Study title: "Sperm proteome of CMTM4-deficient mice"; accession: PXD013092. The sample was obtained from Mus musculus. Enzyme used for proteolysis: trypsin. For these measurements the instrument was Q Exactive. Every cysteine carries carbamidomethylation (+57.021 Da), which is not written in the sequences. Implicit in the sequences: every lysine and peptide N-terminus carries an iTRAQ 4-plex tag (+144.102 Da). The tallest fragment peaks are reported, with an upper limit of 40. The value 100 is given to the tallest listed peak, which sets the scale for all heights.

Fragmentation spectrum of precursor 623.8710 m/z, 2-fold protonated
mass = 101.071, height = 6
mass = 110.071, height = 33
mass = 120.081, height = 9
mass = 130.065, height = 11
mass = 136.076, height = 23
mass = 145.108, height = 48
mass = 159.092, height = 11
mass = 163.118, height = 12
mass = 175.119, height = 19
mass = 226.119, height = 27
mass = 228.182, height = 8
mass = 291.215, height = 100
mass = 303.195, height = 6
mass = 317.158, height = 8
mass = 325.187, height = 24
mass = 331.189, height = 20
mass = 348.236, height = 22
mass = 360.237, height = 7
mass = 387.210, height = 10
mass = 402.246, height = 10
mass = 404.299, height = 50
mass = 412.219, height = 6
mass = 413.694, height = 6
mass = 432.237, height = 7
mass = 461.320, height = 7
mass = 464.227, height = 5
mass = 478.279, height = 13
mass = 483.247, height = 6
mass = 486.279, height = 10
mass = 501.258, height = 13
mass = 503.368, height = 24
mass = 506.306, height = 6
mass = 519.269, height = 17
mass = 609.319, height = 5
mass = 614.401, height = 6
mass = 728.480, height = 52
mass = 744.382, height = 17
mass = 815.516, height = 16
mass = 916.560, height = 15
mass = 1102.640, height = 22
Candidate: WTSPQVIK
Certainty: 99%
Alternatives: none
Mods: only the fixed ones; Monoisotopic mass: 1245.7325 Da; Precursor error: -4.0 ppm; Cleavages seen: 6 of 7; From protein: Delta-1-pyrroline-5-carboxylate dehydrogenase, mitochondrial (Aldh4a1, Q8CHT0); Position in protein: 540-547; Observed mass: 1245.727 Da
Assigned peaks: 291.215 is y1; 728.480 is y5; 404.299 is y2; 145.108 is whole tag; 226.119 is int(PQ); 325.187 is int(PQV); 503.368 is y3; 331.189 is b1; 519.269 is b3; 744.382 is b5; 815.516 is y6; 916.560 is y7; 501.258 is b3-H2O; 159.092 is W immonium; 432.237 is b2; 614.401 is y4-NH3; 412.219 is int(SPQV); 101.071 is Q immonium; 303.195 is a1